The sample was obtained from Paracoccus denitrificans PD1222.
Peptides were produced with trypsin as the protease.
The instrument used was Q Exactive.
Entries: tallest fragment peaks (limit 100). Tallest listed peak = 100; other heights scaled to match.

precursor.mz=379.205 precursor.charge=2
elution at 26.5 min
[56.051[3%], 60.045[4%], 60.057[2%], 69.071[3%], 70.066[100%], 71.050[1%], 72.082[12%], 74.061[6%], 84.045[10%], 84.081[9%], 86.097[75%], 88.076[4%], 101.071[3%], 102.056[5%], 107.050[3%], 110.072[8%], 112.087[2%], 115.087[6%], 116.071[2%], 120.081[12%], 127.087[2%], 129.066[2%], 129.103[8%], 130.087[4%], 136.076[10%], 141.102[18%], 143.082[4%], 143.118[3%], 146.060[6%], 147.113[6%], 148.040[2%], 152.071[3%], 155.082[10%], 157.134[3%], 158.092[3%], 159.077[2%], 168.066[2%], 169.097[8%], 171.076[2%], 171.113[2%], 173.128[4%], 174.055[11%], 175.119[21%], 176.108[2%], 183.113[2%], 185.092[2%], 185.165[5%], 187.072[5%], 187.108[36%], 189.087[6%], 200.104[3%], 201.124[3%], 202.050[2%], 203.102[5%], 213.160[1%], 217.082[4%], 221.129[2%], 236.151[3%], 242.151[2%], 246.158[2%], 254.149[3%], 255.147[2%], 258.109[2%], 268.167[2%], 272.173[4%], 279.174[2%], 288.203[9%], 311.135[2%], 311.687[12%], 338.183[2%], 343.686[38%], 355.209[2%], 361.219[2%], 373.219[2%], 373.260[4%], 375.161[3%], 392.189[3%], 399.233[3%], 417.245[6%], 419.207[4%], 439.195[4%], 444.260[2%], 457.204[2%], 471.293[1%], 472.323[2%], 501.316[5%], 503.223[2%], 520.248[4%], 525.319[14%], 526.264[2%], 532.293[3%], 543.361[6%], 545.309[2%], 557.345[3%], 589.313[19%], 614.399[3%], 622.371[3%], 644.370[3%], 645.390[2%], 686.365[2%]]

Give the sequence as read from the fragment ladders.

A precursor at m/z 379.205 with charge 2+ means a neutral mass of 756.395 Da.

y-ion series, C-terminus onward, starting at 19.018 (water plus a proton):
y1 175.119: +156.101 = R
y2 272.173: +97.054 = P
y3 419.207: +147.034 = M(+15.99)
y4 532.293: +113.086 = L/I
y5 589.313: +57.020 = G
y6 686.365: +97.052 = P
Remainder from the last y ion to MH+: 71.04 = A

The peptide assignment is APGIM(+15.99)PR, for which the calculated mass is 756.395 Da. These steps cannot tell L from I.

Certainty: secure, 99%
Explained peaks: {"y1 +R": 175.119, "y2 +P": 272.173, "y3 +M(+15.99)": 419.207, "y4 +I": 532.293, "y5 +G": 589.313, "y6 +P": 686.365, "y6++": 343.686, "b2 +AP": 169.097, "y1-NH3": 158.092, "y2-NH3": 255.147, "y3-CH4SO": 355.209, "y5-CH4SO": 525.319, "y6-CH4SO": 622.371, "y6-CH4SO++": 311.687, "a2": 141.102, "int(PG-CO)": 127.087, "int(GI-CO)": 143.118, "int(PG)": 155.082, "int(GI)": 171.113, "int(PGI)": 268.167, "imm(P)": 70.066, "imm(L/I)": 86.097, "imm(R-NH3)": 112.087}